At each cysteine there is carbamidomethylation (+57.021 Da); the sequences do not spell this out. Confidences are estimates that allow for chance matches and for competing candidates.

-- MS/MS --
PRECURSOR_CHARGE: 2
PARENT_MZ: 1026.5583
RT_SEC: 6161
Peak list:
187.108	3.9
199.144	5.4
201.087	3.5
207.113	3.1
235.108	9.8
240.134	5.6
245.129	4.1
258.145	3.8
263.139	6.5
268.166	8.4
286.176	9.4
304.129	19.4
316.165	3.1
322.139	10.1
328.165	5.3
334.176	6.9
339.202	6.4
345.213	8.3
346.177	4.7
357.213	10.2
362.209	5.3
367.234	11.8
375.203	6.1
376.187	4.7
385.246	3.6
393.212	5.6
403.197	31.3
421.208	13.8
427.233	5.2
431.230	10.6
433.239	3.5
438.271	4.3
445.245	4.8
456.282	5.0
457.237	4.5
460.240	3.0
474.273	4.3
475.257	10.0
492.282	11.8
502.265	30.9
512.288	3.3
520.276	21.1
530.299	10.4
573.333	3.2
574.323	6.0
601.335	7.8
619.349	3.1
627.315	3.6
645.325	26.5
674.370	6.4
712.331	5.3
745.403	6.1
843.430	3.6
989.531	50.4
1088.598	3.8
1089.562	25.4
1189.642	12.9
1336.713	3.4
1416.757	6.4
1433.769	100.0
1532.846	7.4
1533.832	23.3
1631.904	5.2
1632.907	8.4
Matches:
1) YASVVVPFTVPFATLDPTK (0.99)
Theoretical neutral mass: 2051.0979 Da; Share of listed intensity explained: 73%; Cleavages seen: 13 of 18; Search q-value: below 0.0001
Fragment annotation: 1433.769 (y13) | 989.531 (y9) | 403.197 (b4-H2O) | 502.265 (b5-H2O) | 645.325 (internal PFATLD) | 520.276 (b5) | 304.129 (b3-H2O) | 421.208 (b4) | 1189.642 (y11) | 492.282 (a5) | 530.299 (internal PFATL) | 357.213 (internal ASVV) | 322.139 (b3) | 235.108 (b2) | 286.176 (internal SVV) | 1632.907 (y15 M+1) | 268.166 (internal SVV-H2O) | 345.213 (y3) | 601.335 (b6-H2O) | 1532.846 (y14) | 674.370 (y6) | 745.403 (y7) | 240.134 (internal ASV-H2O) | 393.212 (a4) | 199.144 (internal VV) | 328.165 (internal PFT-H2O) | 1631.904 (y15) | 445.245 (internal VPFT) | 346.177 (internal PFT) | 245.129 (internal PF) | 187.108 (internal SV) | 258.145 (internal ASV) | 1088.598 (y10) | 385.246 (internal SVVV) | 1336.713 (y12) | 207.113 (a2) | 316.165 (internal PFA) | 619.349 (b6) | 460.240 (y4)

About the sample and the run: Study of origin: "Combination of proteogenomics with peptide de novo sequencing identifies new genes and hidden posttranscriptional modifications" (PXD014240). The sample derives from Sordaria macrospora. Sample conditions: strain: R19027 (wild type); genotype: wild type; genome: PRJNA391581; material: mycelium; time: 7 days; medium: BMM liquid medium; method: trypsin digestion, pH 8. Proteins were proteolysed with trypsin.